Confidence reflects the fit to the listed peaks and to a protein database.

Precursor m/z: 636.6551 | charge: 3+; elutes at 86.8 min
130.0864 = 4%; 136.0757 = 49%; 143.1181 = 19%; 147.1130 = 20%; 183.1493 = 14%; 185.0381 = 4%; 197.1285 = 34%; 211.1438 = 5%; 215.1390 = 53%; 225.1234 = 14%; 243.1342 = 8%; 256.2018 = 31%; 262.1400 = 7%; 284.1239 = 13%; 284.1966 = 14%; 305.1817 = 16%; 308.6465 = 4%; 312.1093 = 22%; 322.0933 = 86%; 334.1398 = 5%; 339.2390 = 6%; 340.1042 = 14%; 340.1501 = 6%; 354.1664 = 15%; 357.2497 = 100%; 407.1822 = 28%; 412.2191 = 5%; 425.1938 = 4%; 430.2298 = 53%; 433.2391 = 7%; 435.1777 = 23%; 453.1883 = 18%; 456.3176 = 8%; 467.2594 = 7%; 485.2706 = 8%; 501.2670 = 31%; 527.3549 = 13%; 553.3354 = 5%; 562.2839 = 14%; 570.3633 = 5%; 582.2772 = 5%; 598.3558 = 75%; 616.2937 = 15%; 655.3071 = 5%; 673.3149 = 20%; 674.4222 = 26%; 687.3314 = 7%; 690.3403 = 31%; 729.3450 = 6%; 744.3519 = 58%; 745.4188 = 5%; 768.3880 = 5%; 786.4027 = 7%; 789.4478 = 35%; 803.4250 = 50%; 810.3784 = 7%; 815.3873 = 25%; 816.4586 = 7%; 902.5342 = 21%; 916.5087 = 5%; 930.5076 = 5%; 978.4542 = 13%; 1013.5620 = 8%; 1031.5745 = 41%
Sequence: (+57.02)-LLSNLFANYAGADAPADK
Posterior probability: 0.75
Precursor neutral mass: 1906.943 Da
What each peak is: y1-NH3 (130.09); imm. Y (136.08); a1 (143.12); y1 (147.11); a2 (256.20); y2 (262.14); int DAP (284.12); b2 (284.20); y4-H2O (412.22); y4 (430.23); b4-H2O (467.26); b4 (485.27); y5 (501.27); a5 (570.36); b5 (598.36); y6 (616.29); y7 (687.33); y8 (744.35); b6 (745.42); y9 (815.39); b7 (816.46); b8 (930.51); y10 (978.45)

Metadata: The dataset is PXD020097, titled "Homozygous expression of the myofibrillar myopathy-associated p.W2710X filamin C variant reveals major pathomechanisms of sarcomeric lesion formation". Organism of origin: Mus musculus. The sample: material: soleus muscle fiber sarcoplasm, laser-microdissected; extract: tryptic digest. Proteins were digested with trypsin. Instrument = Q Exactive.